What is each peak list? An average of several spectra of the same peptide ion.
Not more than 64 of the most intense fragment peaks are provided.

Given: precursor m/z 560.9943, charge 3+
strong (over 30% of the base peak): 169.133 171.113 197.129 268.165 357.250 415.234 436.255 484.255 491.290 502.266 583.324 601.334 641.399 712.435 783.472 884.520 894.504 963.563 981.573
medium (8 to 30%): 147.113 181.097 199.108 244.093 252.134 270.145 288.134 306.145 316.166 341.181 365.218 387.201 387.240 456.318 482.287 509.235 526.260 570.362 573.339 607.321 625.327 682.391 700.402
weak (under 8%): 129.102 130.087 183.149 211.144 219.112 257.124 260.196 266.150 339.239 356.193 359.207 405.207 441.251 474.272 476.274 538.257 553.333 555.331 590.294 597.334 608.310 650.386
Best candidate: PVAFSVVPTAAANVPLK
Reliability: confident
Elemental formula: C79H129N19O21; Theoretical neutral mass: 1679.9610 Da; Matched intensity: 80%; Protein: Complement C4-B (C4b, P01029); Position in protein: 894-910; Protein's organism: Mus musculus
Fragment assignments: y3 357.250, b6-H2O 583.324, y8 783.472, y10 981.573, b3 268.165, y9 884.520, y7 712.435, a2 169.133, b6 601.334, y10(2+) 491.290, b2 197.129, b5 502.266, y6 641.399, y10-H2O 963.563, b4 415.234, b5-H2O 484.255, VA internal 171.113, b7 700.402, PT internal 199.108, PT-H2O internal 181.097, y5 570.362, a4 387.240, PTA-H2O internal 252.134, AFS-H2O internal 288.134, y1 147.113, y4 456.318, a6 573.339, PTA internal 270.145, PTAAAN internal 526.260, b7-H2O 682.391, AFS internal 306.145, PTAA internal 341.181, y10-H2O(2+) 482.287, PL-CO internal 183.149, VAFS internal 405.207, AF internal 219.112, y3-H2O 339.239, AAN internal 257.124, a5 474.272, PL internal 211.144, y1-H2O 129.102, AANV internal 356.193, y1-NH3 130.087, y2 260.196, y5-NH3 553.333

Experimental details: Taxonomy: Mus musculus. Fragmentation = HCD.